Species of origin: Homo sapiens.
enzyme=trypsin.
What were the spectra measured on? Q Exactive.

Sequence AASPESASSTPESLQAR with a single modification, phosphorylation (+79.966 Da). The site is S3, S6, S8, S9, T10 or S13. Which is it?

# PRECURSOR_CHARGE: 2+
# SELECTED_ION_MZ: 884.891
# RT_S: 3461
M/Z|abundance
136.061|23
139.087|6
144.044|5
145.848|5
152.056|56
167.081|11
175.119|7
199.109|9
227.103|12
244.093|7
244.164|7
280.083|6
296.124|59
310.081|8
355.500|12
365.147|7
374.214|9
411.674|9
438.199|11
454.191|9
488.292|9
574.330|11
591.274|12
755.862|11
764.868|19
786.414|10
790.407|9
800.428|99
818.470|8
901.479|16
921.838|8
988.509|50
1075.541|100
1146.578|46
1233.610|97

Ion evidence (b3 at 310.081 and y12 at 1233.610) fits S3, not S6. On the basis of y10 at 1075.541, y11 at 1146.578 and y12 at 1233.610, the site that fits is S3, not S8. On the basis of y9 at 988.509, y10 at 1075.541 and y12 at 1233.610, the site that fits is S3, not S9. Result: site S3, AAS[Phospho]PESASSTPESLQAR.

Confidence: almost certain
Assignments:
y10: 1075.54
y7: 800.43
y12: 1233.61
y9: 988.51
y11: 1146.58
y15-H3PO4++: 764.87
y8: 901.48
internal-PE: 227.10
b5-H3PO4: 438.20
y5: 574.33
y3: 374.21
internal-TP: 199.11
b3: 310.08
y1: 175.12